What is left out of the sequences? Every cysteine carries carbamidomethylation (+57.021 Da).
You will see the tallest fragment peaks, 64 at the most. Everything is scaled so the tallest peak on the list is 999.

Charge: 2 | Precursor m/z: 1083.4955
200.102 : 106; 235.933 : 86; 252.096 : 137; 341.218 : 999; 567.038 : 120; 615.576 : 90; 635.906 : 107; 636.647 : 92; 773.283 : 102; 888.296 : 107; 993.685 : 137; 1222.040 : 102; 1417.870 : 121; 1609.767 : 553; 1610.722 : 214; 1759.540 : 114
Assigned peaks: 341.218 = y3 +PPK, 1609.767 = y15, 200.102 = b2 +AQ
Sequence: AQEGGNPDAADDDDIIVEPPK
P(correct): 60%
Precursor neutral mass: 2164.976 Da

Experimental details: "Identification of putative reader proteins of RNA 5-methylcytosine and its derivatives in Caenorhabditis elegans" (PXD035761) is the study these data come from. Organism: Caenorhabditis elegans. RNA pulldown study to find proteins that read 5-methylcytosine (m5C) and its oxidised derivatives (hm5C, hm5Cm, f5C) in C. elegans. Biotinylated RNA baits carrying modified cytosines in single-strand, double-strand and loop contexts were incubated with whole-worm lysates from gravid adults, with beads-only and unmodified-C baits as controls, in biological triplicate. Sample details: material: whole worm lysate, RNA bait pulldown; time: gravid adult; medium: NGM plates with E. coli HB101. Digested with trypsin. The instrument used was Q Exactive. Note that fragments of known charge are reported as if singly charged.